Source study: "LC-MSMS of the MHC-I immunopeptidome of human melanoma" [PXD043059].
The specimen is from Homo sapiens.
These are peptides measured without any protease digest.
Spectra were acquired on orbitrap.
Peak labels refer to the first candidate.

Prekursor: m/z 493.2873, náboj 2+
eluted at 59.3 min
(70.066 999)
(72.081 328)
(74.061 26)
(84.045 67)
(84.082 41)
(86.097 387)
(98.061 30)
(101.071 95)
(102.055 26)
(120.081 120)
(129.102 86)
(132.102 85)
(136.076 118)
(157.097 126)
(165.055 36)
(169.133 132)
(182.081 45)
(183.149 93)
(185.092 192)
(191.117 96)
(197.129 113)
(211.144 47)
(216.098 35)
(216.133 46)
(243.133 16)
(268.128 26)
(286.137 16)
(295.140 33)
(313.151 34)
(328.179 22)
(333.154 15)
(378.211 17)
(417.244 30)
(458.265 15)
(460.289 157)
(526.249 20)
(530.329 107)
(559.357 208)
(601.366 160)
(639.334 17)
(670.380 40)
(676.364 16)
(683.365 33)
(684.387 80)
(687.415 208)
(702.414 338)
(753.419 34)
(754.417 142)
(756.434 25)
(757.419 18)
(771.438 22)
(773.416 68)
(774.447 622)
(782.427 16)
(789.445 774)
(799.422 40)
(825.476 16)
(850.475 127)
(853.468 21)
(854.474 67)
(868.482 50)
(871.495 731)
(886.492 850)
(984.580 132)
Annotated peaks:
132.102 y(1)
417.244 y(3)
530.329 y(4)
601.366 y(5)
702.414 y(6)
789.445 y(7)
886.492 y(8)
197.129 b(2)
854.474 b(8)
243.133 y(2)-H2O
771.438 y(7)-H2O
868.482 y(8)-H2O
169.133 a(2)
157.097 int. PS-CO
185.092 int. PS
268.128 int. PST-H2O
286.137 int. PST
70.066 imm(P)
72.081 imm(V)
74.061 imm(T)
84.045 imm(E-H2O)
86.097 imm(L/I)
102.055 imm(E)
Sequences that fit:
1. VPSTAIREI (99%)
Mods: none
Molecular formula: C43H76N12O14
Monoisotopic mass: 984.5604 Da
Bond coverage: 7 of 8
Measured neutral mass: 984.560 Da
Residues the ladder does not order: R7-E8
Likely co-fragmented peptide: LPSQVSRVV, charge 2, m/z 492.80; its peaks: b(2) 211.144, y(4) 460.289, y(5) 559.357, y(6) 687.415, y(7) 774.447, y(8) 871.495